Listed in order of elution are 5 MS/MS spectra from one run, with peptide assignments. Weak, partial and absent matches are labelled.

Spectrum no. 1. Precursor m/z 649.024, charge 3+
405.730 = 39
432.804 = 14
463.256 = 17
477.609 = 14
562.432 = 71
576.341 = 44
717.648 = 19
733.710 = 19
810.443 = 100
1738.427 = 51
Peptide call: LIQHENVTVTPHLGASTK [toss-up, 60%]
Matched peaks:
ion	m/z
y8	810.44
y6	576.34
y8^2+	405.73
y5	463.26

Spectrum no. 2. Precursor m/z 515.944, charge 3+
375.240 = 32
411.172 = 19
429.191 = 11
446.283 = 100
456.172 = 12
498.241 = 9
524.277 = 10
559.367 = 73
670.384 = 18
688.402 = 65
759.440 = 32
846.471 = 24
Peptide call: EDALLSASAEIASLR [very likely, 90%]
Monoisotopic mass: 1544.8046 Da
Matched peaks:
ion	m/z
y5	559.37
y6	688.40
y3	375.24
y7	759.44
y8	846.47
y6-H2O	670.38
b4	429.19
b5-H2O	524.28

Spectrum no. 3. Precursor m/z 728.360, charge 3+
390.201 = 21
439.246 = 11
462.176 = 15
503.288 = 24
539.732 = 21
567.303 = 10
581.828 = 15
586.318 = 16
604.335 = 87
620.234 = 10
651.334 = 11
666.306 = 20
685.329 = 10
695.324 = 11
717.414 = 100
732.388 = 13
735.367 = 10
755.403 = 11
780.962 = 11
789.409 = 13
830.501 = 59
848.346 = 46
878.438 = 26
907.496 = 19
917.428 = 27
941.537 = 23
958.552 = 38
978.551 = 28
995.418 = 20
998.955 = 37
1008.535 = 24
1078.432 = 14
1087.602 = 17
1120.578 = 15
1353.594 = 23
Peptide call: M[Oxidation]ANETGLDFTEQIITLENK [near certain, 99%]
Monoisotopic mass: 2182.0464 Da
Matched peaks:
ion	m/z
y6	717.41
y5	604.34
y7	830.50
b8	848.35
y8	958.55
y4	503.29
y8-NH3	941.54
y3	390.20
b9	995.42
y9	1087.60
y5-H2O	586.32
b6	620.23

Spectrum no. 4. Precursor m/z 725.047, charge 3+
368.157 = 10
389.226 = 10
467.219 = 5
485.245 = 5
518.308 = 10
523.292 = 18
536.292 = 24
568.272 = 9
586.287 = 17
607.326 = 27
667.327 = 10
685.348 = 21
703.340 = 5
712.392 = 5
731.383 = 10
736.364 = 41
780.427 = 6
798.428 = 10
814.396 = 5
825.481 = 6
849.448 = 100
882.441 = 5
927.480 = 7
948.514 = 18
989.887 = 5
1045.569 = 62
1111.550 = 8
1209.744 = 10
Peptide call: TVEQQVLESNPVLEAFGNAK [near certain, 99%]
Monoisotopic mass: 2172.1063 Da
Matched peaks:
ion	m/z
y8	849.45
y10	1045.57
y7	736.36
y6	607.33
y5	536.29
b6	685.35
y9	948.51
y10^2+	523.29
b5	586.29
b7	798.43
b5-H2O	568.27
b8	927.48
b7-H2O	780.43

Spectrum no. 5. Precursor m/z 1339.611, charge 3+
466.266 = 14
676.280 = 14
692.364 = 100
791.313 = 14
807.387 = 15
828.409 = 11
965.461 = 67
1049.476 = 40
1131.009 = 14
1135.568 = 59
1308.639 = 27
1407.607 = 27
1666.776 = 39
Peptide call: YLGPFSENTPSYLTGEYPGDYGWDTAGLSADPETFAK [toss-up, 60%]
Matched peaks:
ion	m/z
y6	692.36
y9	965.46
y11	1135.57
y20^2+	1049.48
y7	807.39
y21^2+	1131.01
y4	466.27

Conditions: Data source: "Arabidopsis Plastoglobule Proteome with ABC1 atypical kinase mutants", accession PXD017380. The origin of the sample is Arabidopsis thaliana. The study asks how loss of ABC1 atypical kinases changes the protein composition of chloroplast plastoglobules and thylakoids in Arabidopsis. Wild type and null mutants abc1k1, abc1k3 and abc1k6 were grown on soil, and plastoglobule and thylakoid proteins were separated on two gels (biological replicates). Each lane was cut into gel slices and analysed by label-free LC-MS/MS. The sample: strain: Col-0; time: 2.5 weeks growth; medium: soil, 16 hour photoperiod. Proteins were subjected to digestion with trypsin. The spectra were recorded on Q Exactive.